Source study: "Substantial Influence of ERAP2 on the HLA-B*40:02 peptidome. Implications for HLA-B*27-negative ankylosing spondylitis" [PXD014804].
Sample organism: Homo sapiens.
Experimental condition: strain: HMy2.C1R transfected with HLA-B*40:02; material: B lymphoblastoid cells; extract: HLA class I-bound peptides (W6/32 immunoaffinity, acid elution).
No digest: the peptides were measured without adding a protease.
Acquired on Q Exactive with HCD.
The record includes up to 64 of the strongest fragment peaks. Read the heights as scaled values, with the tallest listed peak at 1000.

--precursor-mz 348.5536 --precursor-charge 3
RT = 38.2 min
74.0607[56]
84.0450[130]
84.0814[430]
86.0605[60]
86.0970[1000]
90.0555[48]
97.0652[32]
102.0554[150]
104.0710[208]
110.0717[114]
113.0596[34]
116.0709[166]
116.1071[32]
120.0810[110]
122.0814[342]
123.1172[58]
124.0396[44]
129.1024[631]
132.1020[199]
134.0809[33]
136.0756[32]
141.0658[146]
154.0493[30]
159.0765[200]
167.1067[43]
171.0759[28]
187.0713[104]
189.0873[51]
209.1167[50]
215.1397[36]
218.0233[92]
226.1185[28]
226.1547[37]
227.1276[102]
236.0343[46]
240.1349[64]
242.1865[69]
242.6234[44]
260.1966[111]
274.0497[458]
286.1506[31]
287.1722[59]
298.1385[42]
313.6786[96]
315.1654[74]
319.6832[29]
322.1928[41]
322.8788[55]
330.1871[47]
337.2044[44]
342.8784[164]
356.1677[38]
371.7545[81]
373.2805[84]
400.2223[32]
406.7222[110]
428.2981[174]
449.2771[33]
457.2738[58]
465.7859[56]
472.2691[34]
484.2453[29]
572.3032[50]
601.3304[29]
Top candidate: KEKDAVLKL
Match confidence: fair, 70%
Could also be: KLSDNILKL (speculative, 25%)
Different peptides fit this precursor.
Precursor neutral mass: 1042.639 Da
Marked peaks (best match): immonium E-H2O = 84.0450 | immonium K-NH3 = 84.0814 | immonium L/I = 86.0970 | immonium E = 102.0554 | y1+ = 132.1020 | b2-H2O+ = 240.1349 | y2-H2O+ = 242.1865 | b4-NH3++ = 242.6234 | y2+ = 260.1966 | internal KDA = 315.1654 | prec-NH3+++ = 342.8784 | y3+ = 373.2805 | y8-H2O++ = 449.2771 | b4-NH3+ = 484.2453 | b5+ = 572.3032